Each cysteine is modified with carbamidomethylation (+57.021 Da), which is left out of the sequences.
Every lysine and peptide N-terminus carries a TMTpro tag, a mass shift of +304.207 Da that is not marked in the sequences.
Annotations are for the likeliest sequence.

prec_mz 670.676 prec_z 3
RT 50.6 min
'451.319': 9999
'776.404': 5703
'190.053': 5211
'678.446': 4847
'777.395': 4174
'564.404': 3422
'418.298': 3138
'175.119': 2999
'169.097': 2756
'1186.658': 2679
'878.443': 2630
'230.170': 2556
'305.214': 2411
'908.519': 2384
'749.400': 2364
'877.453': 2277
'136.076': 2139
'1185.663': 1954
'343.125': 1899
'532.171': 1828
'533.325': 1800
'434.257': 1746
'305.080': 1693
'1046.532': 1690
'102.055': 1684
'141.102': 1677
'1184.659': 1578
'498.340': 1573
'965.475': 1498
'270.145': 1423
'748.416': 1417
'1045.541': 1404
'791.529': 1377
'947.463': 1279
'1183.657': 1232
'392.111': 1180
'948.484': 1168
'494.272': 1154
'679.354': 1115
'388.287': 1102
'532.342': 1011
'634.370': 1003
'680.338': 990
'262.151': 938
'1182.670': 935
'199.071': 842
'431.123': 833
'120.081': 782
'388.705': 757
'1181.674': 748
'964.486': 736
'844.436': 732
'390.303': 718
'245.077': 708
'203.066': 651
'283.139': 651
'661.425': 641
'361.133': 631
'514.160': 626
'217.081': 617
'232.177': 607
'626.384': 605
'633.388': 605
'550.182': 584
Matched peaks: imm E = 102.06; imm Y = 136.08; y1+ = 175.12; PAT internal = 270.15; PGQ internal = 283.14; tag ion = 305.21; y7++ = 388.71; a1+ = 390.30; b1+ = 418.30; y4+ = 494.27; b2+ = 533.33; b3+ = 634.37; y6+ = 679.35; b4+ = 749.40; y7+ = 776.40; y8+ = 877.45; b5+ = 878.44; b6-H2O+ = 947.46; y9+ = 948.48; b6+ = 965.48; y10+ = 1045.54
Possible sequences: {"LN[+0.9840]TDESPATPGQYGVR": "95%"}
Formula: C80[13C]7H137N21[15N]2O31
Calculated monoisotopic mass: 2009.0026 Da
Intensity explained: 34%
Backbone bonds with an ion: 12 of 15
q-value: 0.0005
Measured neutral mass: 2009.006 Da
Order not fixed by the main ion series: G11-Q12, Y13-V15

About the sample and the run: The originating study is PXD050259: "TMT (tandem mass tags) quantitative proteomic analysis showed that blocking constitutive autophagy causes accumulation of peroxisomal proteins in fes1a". Sample: Arabidopsis thaliana. The study asks how autophagy contributes to acquired thermotolerance in Arabidopsis lacking the HSP70 co-chaperone FES1a. atg7 and atg7 fes1a seedlings were heat-acclimated, exposed to lethal heat stress and allowed to recover for 24 h, with unstressed seedlings as controls, in three biological replicates. Proteomes were compared by TMT quantitative proteomics. Sample conditions: material: seedlings; medium: MS solid medium. The proteins underwent trypsin digestion. MS/MS on Q Exactive HF, fragmentation by HCD.